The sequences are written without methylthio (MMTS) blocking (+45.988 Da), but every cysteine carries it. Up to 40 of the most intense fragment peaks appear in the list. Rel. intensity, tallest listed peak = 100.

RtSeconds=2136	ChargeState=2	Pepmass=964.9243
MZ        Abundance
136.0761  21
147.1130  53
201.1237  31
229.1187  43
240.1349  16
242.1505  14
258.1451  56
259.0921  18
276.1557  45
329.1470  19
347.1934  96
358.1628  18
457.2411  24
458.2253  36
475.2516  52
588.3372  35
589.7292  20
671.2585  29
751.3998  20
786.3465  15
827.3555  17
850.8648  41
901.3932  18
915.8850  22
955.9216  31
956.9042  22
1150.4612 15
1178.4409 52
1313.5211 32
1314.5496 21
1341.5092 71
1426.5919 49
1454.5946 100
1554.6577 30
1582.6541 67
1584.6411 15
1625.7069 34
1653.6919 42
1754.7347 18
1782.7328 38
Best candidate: VEEEEERCQYLQAEK (prob. 99%)
Mods: only the fixed ones
Mass error: +2.5 ppm
Explained intensity: 92%
Bonds covered: 9 of 14
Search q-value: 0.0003
Protein: Myosin-9 (Myh9, Q8VDD5)
Residues: 924-938
Taxon: Mus musculus
Precursor neutral mass: 1927.834 Da
Assignments:
136.0761  immonium Y
147.1130  y1
201.1237  a2
229.1187  b2
242.1505  int LQ
258.1451  y2-H2O
259.0921  int EE
276.1557  y2
329.1470  int QAE
347.1934  y3
358.1628  b3
457.2411  y4-H2O
458.2253  y4-NH3
475.2516  y4
588.3372  y5
589.7292  b9++
671.2585  b10++
751.3998  y6
786.3465  y12++
827.3555  b13++
850.8648  y13++
901.3932  b7
955.9216  parent-H2O++
1178.4409  b9
1313.5211  a10
1341.5092  b10
1426.5919  a11
1454.5946  b11
1554.6577  y12-NH3
1582.6541  b12
1625.7069  a13
1653.6919  b13
1754.7347  a14
1782.7328  b14

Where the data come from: Sampled organism(s): Mus musculus. Sample conditions: strain: C2C12; material: myoblast cell protein extract; treatment: biotinylated lnc-GD2H RNA pulldown; extract: streptavidin RNA pulldown, excised gel band. The digesting enzyme was trypsin. Acquired on Q Exactive.